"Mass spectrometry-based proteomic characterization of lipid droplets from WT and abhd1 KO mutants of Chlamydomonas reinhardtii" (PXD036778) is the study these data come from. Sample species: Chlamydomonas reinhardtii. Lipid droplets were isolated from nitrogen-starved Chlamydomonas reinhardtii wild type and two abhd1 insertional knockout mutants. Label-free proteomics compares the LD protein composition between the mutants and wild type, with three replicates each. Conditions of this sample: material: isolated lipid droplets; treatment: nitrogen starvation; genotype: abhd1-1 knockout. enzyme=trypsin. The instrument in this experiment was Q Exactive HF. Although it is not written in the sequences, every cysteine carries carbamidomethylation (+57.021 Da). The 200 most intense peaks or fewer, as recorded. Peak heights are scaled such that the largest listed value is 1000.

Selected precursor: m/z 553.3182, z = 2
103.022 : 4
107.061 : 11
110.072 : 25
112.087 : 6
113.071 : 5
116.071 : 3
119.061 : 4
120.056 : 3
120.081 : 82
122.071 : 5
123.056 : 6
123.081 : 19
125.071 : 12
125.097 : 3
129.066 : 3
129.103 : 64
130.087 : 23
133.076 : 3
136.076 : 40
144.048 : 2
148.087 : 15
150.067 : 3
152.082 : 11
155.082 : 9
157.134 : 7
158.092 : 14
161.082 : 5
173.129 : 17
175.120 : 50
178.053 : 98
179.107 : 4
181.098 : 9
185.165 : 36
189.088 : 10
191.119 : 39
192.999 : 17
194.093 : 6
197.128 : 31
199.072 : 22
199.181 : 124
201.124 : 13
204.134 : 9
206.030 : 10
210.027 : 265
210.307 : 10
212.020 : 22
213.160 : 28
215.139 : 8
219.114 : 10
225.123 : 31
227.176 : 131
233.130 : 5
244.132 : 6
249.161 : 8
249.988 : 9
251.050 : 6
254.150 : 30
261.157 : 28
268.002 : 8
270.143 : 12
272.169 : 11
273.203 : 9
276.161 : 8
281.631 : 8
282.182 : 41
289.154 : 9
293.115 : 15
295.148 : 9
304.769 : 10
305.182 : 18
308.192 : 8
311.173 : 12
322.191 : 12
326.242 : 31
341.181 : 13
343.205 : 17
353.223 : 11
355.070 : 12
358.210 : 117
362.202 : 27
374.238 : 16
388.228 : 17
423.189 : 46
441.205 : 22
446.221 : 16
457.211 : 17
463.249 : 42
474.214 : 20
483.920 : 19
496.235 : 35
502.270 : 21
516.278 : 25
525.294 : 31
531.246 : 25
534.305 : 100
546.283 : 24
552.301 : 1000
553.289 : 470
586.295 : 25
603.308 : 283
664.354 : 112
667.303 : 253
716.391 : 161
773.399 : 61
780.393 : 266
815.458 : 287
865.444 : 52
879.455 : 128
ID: ILVLGM(+15.99)TGTGK (high)
Calculated monoisotopic mass: 1104.6213 Da; Precursor error: +0.5 ppm; Share of listed intensity explained: 35%; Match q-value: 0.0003; Protein's organism: Chlamydomonas reinhardtii; Residues whose order the peaks leave open: G5-M6, G10-K11
Explained peaks:
mz,ion
129.103,y1-H2O
130.087,y1-NH3
199.181,a2
204.134,y2
227.176,b2
305.182,y3
326.242,b3
362.202,y4
446.221,y5-NH3
463.249,y5
546.283,y6-CH4SO
603.308,y7-CH4SO
667.303,y7
716.391,y8-CH4SO
780.393,y8
815.458,y9-CH4SO
879.455,y9